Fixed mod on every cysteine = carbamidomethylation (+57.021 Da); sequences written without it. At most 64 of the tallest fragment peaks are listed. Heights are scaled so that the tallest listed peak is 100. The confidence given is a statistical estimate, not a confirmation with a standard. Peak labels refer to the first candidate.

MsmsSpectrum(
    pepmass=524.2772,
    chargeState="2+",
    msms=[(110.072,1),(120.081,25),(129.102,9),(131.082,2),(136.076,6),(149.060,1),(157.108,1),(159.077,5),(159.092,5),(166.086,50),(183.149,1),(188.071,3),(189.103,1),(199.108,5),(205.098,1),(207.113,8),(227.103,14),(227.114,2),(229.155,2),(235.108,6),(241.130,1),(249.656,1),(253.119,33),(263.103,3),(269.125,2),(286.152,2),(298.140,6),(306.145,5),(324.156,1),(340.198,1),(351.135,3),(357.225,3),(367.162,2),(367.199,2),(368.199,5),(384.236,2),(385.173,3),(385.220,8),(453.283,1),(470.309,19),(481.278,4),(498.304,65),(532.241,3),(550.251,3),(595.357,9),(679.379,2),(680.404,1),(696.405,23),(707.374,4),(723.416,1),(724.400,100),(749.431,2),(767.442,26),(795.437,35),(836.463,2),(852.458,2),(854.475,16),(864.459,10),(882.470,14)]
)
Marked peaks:
166.086 → y1 +F
253.119 → y2 +S
324.156 → y3 +A
550.251 → y5 +PE
286.152 → b2 +RE
385.220 → b3 +V
498.304 → b4 +L
249.656 → b4^2+
595.357 → b5 +P
724.400 → b6 +E
795.437 → b7 +A
882.470 → b8 +S
235.108 → y2-H2O
306.145 → y3-H2O
532.241 → y5-H2O
269.125 → b2-NH3
481.278 → b4-NH3
707.374 → b6-NH3
864.459 → b8-H2O
357.225 → a3
470.309 → a4
696.405 → a6
767.442 → a7
854.475 → a8
131.082 → internal AS-CO
159.077 → internal AS
199.108 → internal PE-CO
227.103 → internal PE
298.140 → internal PEA
385.173 → internal PEAS
120.081 → imm(F)
Rank 1: REVLPEASF (near certain)
PTMs: none
Elemental formula: C47H74N12O15
Error: +0.2 ppm
Intensity explained: 87%
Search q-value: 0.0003

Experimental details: Species: Caenorhabditis elegans. The sample: strain: syp-4::ha(ie29); gfp::cosa-1(meIs8); genotype: HA-tagged SYP-4, GFP-tagged COSA-1; material: meiotic nuclei from germline; time: young adult (48 hours after L1); medium: peptone-enriched nematode growth medium with E. coli OP50; treatment: bait: anti-HA antibody (SYP-4::HA); extract: anti-HA immunoprecipitation, in-gel digestion. Protease for the digest: chymotrypsin.